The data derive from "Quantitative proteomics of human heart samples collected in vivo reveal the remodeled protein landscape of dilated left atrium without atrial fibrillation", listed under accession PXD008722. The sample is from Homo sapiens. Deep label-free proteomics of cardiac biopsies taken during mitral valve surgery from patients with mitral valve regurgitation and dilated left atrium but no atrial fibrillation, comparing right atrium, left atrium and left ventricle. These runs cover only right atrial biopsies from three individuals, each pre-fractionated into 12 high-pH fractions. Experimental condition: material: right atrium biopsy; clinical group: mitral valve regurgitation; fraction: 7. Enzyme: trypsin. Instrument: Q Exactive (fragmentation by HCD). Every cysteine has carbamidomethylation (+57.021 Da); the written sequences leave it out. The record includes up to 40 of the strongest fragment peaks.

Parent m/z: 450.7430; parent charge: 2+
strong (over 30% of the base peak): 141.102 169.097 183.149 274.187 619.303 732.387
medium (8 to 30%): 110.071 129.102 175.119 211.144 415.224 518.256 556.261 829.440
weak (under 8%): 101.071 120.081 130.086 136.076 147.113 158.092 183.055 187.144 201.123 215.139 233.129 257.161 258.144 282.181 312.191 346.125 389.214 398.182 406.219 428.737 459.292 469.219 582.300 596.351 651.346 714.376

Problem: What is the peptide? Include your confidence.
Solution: APITEDVR - 99%

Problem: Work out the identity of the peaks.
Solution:
ion	m/z
y(1)	175.119
y(2)	274.187
y(3)	389.214
y(4)	518.256
y(5)	619.303
y(6)	732.387
y(7)	829.440
y(7)++	415.224
b(2)	169.097
b(3)	282.181
y(1)-NH3	158.092
y(2)-NH3	257.161
y(6)-H2O	714.376
y(7)-H2O++	406.219
a(2)	141.102
internal PI-CO	183.149
internal IT-CO	187.144
internal PI	211.144
internal IT	215.139
internal PIT	312.191
internal TED	346.125
internal PITED	556.261